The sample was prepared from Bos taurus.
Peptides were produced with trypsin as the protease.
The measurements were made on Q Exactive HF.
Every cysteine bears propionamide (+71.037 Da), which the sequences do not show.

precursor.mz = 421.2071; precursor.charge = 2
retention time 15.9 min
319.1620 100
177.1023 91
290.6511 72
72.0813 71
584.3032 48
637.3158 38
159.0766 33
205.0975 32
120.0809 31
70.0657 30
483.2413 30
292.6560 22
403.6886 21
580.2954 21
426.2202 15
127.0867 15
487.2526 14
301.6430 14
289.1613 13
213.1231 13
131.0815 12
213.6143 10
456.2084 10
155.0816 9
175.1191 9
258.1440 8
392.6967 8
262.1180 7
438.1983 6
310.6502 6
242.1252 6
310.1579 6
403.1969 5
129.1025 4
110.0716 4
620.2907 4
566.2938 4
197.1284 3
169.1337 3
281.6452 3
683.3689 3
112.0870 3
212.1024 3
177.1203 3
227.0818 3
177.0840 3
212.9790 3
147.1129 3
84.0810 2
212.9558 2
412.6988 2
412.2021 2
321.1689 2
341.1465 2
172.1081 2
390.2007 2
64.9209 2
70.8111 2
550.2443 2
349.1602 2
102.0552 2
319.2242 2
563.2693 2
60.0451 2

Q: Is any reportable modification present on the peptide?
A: No modification to report.

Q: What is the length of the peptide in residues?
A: The peptide is 8 residues long.

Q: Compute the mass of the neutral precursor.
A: Multiplying (m/z − 1.00728) by 2 gives a neutral mass of 840.400 Da.

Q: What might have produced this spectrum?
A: GFGPGHNR 99%

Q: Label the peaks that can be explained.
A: 70.0657 [immonium P]; 110.0716 [immonium H]; 112.0870 [immonium R-NH3]; 120.0809 [immonium F]; 127.0867 [internal-GP-CO]; 155.0816 [internal-GP]; 175.1191 [y1]; 177.1023 [a2]; 205.0975 [b2]; 212.1024 [internal-GPG]; 242.1252 [y4 2+]; 262.1180 [b3]; 289.1613 [y2]; 290.6511 [y5 2+]; 310.6502 [y6-NH3 2+]; 319.1620 [y6 2+]; 349.1602 [internal-GPGH]; 392.6967 [y7 2+]; 412.2021 [p-H2O 2+]; 426.2202 [y3]; 483.2413 [y4]; 563.2693 [y5-NH3]; 580.2954 [y5]; 620.2907 [y6-NH3]; 637.3158 [y6]

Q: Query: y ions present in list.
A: y1, y2, y3, y4, y5, y6 and y7.

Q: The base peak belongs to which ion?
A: m/z 319.1620: y6 2+, the last 6 residues (GPGHNR), charge 2+.

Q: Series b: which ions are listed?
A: b2 and b3.